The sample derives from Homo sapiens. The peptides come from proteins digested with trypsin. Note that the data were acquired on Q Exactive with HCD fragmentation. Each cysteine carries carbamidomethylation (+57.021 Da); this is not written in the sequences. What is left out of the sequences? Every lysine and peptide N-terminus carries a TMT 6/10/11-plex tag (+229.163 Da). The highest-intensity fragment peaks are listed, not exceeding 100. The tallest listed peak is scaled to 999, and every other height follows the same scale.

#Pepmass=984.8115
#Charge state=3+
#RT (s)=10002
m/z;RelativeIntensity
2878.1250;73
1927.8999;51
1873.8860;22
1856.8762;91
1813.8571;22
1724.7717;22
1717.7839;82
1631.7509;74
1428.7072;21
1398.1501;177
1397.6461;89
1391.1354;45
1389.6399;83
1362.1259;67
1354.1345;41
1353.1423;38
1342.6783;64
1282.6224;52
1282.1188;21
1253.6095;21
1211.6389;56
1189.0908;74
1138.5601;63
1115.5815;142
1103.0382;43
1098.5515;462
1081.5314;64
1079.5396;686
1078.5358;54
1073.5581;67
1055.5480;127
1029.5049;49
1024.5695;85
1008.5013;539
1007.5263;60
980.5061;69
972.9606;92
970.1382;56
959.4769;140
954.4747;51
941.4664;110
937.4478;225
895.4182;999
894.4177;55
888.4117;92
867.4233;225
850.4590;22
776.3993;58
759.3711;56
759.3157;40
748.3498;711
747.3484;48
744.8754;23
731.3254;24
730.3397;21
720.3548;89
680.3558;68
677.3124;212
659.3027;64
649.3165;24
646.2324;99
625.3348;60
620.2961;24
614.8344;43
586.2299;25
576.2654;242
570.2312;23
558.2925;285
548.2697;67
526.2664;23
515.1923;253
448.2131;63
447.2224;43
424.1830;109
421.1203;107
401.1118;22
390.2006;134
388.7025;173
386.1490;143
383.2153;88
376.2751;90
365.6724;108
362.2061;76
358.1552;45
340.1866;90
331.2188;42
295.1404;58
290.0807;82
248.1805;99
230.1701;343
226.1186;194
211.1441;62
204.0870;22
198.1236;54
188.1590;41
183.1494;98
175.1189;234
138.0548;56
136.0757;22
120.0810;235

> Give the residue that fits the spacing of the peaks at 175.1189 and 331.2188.
Difference 156.0999, in line with arginine (R) (residue mass 156.1011).

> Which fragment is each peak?
F immonium	120.0810
y1	175.1189
int IP-28	183.1494
int PQ-28	198.1236
int IP	211.1441
int PQ	226.1186
intact tag	230.1701
int CE	290.0807
y2	331.2188
int PIE	340.1866
a1	362.2061
int PQC	386.1490
y5^2	388.7025
b1	390.2006
int CEM	421.1203
b2	447.2224
int PQCE	515.1923
int PIEW	526.2664
a3	548.2697
y8^2	558.2925
b3	576.2654
y9^2	614.8344
int PIEWV	625.3348
int PQCEM	646.2324
a4	649.3165
b4-18	659.3027
b4	677.3124
y10^2	680.3558
a5	720.3548
b5-18	730.3397
y11^2	744.8754
b5	748.3498
int PQCEMI	759.3157
y5-17	759.3711
y5	776.3993
a6	867.4233
y6-17	888.4117
b6	895.4182
y14^2	937.4478
y15^2	972.9606
a7	980.5061
b7	1008.5013
y16^2	1029.5049
b8	1079.5396
y8-17	1098.5515
y17^2	1103.0382
y8	1115.5815
y18^2	1138.5601
y19^2	1189.0908
y9-17	1211.6389
y20^2	1253.6095
y21^2	1282.1188
y21^2 iso1	1282.6224
y10-17	1342.6783
y12-17	1631.7509
b13	1724.7717
y14-17	1856.8762
y14	1873.8860
y15-17	1927.8999

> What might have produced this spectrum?
CGETAFIAPQCEMIPIEWVCRR
Match confidence: 99%
Also possible: none found

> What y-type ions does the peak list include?
y1, y2, y5, y8, y9, y10, y11, y14, y15, y16, y17, y18, y19, y20 and y21.